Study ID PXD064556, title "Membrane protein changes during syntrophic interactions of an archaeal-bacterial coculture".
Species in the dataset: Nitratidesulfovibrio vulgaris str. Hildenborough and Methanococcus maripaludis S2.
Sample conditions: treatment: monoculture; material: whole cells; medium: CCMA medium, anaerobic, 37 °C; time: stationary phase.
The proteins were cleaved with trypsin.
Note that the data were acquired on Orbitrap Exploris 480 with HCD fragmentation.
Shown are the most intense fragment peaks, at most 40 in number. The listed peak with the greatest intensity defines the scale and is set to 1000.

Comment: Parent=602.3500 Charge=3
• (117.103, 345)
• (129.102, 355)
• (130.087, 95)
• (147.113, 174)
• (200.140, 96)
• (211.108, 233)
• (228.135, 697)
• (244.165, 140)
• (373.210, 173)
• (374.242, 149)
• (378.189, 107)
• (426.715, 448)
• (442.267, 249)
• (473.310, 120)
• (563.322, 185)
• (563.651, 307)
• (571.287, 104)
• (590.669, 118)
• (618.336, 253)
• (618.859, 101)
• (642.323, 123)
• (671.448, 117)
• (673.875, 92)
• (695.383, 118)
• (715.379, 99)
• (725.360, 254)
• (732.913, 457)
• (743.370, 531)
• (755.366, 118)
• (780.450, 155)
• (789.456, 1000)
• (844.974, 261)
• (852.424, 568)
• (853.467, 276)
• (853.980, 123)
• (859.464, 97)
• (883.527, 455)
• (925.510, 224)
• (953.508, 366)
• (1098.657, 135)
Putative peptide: VQLTQHSKPDVVVNIK
Probability: 99%
Also possible: none found
Elemental formula: C80H137N23O24; Calculated monoisotopic mass: 1804.0207 Da; Precursor mass error: +4.1 ppm; Cleavages seen: 9 of 15; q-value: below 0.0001; Organism: Methanococcus maripaludis
What each peak is: {"y_1-18": 129.102, "y_1-17": 130.087, "y_1": 147.113, "a_2": 200.140, "b_2-17": 211.108, "b_2": 228.135, "y_3": 374.242, "b_4": 442.267, "y_4": 473.310, "y_6": 671.448, "y_12-17^2": 673.875, "y_13^2": 732.913, "y_14-18^2": 780.450, "y_14^2": 789.456, "y_15-17^2": 844.974, "y_8": 883.527, "y_10": 1098.657}